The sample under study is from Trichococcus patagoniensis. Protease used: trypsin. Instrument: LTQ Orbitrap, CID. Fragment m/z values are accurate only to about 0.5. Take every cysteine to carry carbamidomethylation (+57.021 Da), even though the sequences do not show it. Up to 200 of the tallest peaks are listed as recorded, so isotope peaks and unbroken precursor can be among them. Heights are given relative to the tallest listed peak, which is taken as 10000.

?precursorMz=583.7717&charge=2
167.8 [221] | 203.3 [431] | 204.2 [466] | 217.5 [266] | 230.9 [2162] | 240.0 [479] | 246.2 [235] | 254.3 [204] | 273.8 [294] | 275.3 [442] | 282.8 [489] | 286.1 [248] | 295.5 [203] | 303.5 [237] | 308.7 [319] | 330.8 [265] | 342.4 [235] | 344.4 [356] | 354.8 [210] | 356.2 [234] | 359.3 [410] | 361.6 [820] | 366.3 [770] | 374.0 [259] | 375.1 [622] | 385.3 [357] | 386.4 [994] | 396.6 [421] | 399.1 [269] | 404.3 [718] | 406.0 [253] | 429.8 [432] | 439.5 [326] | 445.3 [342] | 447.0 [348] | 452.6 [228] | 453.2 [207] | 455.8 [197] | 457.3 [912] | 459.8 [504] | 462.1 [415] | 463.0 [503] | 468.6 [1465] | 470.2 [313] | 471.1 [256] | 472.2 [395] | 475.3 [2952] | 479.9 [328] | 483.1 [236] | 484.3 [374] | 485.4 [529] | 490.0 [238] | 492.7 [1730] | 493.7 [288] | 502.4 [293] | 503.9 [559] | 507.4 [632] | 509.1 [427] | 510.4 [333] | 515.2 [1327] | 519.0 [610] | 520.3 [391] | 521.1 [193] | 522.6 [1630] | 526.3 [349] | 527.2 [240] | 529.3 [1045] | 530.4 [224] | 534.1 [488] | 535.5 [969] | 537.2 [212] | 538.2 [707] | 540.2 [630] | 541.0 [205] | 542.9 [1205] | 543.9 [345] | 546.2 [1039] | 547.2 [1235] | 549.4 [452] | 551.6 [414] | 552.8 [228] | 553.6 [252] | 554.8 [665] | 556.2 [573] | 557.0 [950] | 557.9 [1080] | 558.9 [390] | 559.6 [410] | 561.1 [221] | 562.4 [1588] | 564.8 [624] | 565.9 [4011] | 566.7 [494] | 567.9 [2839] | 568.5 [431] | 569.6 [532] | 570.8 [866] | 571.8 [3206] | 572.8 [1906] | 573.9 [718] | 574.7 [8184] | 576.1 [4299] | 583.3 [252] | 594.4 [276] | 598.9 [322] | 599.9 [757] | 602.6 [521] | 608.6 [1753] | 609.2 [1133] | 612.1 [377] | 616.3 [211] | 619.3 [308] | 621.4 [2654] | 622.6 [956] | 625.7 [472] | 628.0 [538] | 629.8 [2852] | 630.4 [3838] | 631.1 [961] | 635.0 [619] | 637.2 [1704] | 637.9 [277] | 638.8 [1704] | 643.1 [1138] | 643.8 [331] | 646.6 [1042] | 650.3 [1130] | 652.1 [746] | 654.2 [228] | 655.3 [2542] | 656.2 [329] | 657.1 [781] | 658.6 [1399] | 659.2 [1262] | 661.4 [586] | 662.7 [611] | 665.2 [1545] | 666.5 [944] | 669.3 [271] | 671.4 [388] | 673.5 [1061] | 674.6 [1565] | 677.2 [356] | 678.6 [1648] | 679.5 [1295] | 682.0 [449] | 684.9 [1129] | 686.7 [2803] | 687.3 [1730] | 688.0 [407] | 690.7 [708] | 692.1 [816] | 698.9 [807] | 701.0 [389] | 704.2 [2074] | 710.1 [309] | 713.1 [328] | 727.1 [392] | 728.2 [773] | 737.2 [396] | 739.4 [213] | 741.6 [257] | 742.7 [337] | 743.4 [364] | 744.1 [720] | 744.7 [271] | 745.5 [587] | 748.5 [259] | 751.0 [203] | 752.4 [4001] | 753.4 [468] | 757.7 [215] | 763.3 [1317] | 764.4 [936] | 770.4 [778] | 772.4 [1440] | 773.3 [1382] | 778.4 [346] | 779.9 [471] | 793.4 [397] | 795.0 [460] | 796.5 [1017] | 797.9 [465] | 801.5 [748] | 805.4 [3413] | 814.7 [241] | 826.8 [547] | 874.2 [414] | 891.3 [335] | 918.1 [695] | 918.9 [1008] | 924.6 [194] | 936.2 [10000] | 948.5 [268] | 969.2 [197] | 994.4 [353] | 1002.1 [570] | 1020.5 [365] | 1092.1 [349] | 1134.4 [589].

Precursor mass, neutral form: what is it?
Evaluating 2 × (m/z − 1.00728) gives 1165.529 Da.

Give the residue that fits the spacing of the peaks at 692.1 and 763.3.
The match is alanine (A): gap 71.2, residue mass 71.0.

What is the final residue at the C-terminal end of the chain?
K, that is, lysine.

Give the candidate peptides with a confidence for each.
TEMTQTAEQK, 0.99

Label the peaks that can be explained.
- b2, 230.9
- b4, 463.0
- y8²⁺, 468.6
- y4, 475.3
- prec-H2O²⁺, 574.7
- y5, 576.1
- b6, 692.1
- y6, 704.2
- b7, 763.3
- y7, 805.4
- y8, 936.2

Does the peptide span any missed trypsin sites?
Count: 0.